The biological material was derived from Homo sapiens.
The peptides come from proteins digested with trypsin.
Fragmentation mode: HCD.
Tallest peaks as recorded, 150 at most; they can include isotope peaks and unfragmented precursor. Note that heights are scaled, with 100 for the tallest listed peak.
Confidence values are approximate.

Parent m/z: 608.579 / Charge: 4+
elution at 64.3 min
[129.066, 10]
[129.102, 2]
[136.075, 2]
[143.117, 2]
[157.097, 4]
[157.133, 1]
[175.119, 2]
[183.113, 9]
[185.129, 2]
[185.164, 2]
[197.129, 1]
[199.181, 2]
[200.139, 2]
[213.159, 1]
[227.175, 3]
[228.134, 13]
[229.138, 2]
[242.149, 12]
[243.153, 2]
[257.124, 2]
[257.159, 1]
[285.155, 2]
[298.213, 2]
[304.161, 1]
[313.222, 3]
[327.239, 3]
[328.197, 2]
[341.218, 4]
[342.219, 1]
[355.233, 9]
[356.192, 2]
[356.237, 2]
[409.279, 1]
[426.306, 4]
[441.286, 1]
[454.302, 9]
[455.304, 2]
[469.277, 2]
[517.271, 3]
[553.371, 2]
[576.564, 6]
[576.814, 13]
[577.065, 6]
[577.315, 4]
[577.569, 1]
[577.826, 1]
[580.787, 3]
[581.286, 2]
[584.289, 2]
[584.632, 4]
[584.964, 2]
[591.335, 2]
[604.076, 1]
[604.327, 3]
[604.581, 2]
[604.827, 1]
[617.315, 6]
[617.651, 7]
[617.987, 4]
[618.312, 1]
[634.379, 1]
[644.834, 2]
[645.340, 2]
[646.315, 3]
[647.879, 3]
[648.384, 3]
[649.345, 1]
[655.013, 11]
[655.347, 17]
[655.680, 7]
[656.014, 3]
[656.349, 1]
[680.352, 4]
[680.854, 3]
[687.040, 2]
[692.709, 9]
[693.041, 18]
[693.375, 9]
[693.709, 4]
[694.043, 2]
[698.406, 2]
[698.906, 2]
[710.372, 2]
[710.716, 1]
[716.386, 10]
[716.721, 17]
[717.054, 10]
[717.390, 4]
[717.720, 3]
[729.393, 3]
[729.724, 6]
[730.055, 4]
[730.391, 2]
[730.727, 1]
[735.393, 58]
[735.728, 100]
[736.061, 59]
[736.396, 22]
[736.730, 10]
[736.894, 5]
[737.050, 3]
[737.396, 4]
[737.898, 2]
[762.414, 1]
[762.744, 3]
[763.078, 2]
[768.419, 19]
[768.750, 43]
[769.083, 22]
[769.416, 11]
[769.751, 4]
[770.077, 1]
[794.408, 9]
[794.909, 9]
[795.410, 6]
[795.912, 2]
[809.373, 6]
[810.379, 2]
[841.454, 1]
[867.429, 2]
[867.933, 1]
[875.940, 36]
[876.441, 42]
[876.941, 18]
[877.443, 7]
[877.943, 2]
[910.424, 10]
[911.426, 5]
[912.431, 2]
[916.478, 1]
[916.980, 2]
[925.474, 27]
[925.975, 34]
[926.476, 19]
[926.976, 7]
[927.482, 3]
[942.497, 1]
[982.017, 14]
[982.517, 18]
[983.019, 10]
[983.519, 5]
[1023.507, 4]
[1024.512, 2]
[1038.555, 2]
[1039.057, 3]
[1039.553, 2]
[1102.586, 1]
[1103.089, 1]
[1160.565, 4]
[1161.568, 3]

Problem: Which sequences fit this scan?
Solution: GAVGALLVYDIAKHLTYENVER (confidence 99%)

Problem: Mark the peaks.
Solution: {"129.066": "b(2)", "136.075": "immonium Y", "175.119": "y(1)", "200.139": "a(3)", "228.134": "b(3)", "229.138": "b(3) M+1", "242.149": "int. GAL", "243.153": "int. GAL M+1", "257.159": "a(4)", "285.155": "b(4)", "298.213": "int. ALL", "304.161": "y(2)", "313.222": "int. IAK", "328.197": "a(5)", "341.218": "int. VGAL", "342.219": "int. VGAL M+1", "355.233": "int. GALL", "356.192": "b(5)", "356.237": "int. GALL M+1", "469.277": "b(6)", "517.271": "y(4)", "576.564": "y(20)++++", "576.814": "y(20)++++ M+1", "577.065": "y(20)++++ M+2", "577.315": "y(20)++++ M+3", "580.787": "y(9)++", "581.286": "y(9)++ M+1", "604.076": "precursor-H2O++++", "604.327": "precursor-NH3++++", "604.581": "precursor-NH3++++ M+1", "604.827": "precursor-NH3++++ M+2", "617.315": "y(15)+++", "617.651": "y(15)+++ M+1", "617.987": "y(15)+++ M+2", "644.834": "y(10)++", "645.340": "y(10)++ M+1", "646.315": "y(5)", "655.013": "y(16)+++", "655.347": "y(16)+++ M+1", "655.680": "y(16)+++ M+2", "656.014": "y(16)+++ M+3", "680.352": "y(11)++", "680.854": "y(11)++ M+1", "692.709": "y(17)+++", "693.041": "y(17)+++ M+1", "693.375": "y(17)+++ M+2", "693.709": "y(17)+++ M+3", "716.386": "y(18)+++", "716.721": "y(18)+++ M+1", "717.054": "y(18)+++ M+2", "717.390": "y(18)+++ M+3", "735.393": "y(19)+++", "735.728": "y(19)+++ M+1", "736.061": "y(19)+++ M+2", "736.396": "y(19)+++ M+3", "768.419": "y(20)+++", "768.750": "y(20)+++ M+1", "769.083": "y(20)+++ M+2", "769.416": "y(20)+++ M+3", "794.408": "y(13)++", "794.909": "y(13)++ M+1", "795.410": "y(13)++ M+2", "795.912": "y(13)++ M+3", "809.373": "y(6)", "810.379": "y(6) M+1", "867.429": "y(14)-NH3++", "867.933": "y(14)-NH3++ M+1", "875.940": "y(14)++", "876.441": "y(14)++ M+1", "876.941": "y(14)++ M+2", "877.443": "y(14)++ M+3", "910.424": "y(7)", "911.426": "y(7) M+1", "912.431": "y(7) M+2", "925.474": "y(15)++", "925.975": "y(15)++ M+1", "926.476": "y(15)++ M+2", "926.976": "y(15)++ M+3", "982.017": "y(16)++", "982.517": "y(16)++ M+1", "983.019": "y(16)++ M+2", "983.519": "y(16)++ M+3", "1023.507": "y(8)", "1024.512": "y(8) M+1", "1038.555": "y(17)++", "1039.057": "y(17)++ M+1", "1039.553": "y(17)++ M+2", "1102.586": "y(19)++", "1103.089": "y(19)++ M+1", "1160.565": "y(9)", "1161.568": "y(9) M+1"}